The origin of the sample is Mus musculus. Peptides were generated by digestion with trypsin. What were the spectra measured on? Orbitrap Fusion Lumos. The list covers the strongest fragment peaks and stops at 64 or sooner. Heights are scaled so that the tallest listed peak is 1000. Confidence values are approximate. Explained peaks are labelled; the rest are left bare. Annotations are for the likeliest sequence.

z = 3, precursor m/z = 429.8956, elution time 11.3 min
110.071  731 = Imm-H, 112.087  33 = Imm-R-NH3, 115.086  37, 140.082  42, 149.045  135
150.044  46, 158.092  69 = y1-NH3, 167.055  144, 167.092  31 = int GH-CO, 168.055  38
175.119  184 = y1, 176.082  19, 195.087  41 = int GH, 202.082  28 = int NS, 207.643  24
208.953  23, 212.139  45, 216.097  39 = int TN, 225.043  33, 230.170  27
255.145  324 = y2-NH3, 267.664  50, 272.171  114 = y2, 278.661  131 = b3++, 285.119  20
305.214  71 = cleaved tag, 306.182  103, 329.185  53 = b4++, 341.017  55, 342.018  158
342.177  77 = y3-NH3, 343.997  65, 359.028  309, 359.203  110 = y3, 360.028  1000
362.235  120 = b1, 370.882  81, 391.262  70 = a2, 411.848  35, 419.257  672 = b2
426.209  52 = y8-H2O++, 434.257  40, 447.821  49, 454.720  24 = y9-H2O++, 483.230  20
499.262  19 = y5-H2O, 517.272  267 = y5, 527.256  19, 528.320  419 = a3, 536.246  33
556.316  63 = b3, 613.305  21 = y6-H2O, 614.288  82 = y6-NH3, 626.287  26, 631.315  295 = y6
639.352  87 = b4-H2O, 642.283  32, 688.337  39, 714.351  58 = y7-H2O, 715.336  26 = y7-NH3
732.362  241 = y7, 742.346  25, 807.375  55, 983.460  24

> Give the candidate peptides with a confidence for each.
[TMTpro]-GGHTNSASPR, probability 99%

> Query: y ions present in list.
y1, y2, y3, y5, y6 and y7.